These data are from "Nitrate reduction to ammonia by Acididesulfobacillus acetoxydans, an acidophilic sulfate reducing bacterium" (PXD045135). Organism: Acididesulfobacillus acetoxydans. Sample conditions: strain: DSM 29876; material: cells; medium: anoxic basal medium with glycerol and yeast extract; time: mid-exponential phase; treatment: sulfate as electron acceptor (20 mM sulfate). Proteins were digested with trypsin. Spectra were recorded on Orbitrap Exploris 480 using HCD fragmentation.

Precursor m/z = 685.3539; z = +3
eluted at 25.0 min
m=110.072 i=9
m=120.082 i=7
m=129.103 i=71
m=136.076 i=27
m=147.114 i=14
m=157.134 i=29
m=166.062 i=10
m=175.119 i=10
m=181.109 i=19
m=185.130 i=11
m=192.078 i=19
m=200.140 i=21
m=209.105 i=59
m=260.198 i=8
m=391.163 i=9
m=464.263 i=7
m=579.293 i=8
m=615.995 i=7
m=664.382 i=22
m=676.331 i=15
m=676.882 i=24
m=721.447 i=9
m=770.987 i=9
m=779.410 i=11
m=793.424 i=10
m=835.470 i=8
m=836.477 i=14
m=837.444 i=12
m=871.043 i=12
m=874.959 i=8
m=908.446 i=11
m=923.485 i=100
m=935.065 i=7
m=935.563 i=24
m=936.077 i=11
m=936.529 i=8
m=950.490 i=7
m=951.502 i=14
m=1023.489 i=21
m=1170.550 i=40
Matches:
1) AHPYEEPAYDLIPLRNR, 0.90
Elemental formula: C93H140N26O27
Mass error: +0.8 ppm
Backbone bonds with an ion: 5 of 16
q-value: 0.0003
Protein: GTP cyclohydrolase 1 type 2 homolog (DEACI_4038, A0A8S0Y4T4)
Residues: 228-244
Measured neutral mass: 2053.040 Da
Order not shown by the fragments: A1-H2, P7-N16
Fragment assignments: {"110.072": "immonium H", "136.076": "immonium Y", "175.119": "y1", "181.109": "a2", "209.105": "b2", "615.995": "y15+++", "664.382": "y11++", "793.424": "y13++", "874.959": "y14++", "923.485": "y15++"}
Likely co-fragmented peptide: AKFDETVDAAFR (2+), giving b2 200.140, y4 464.263, y5 579.293, y7 779.410, y10 1170.550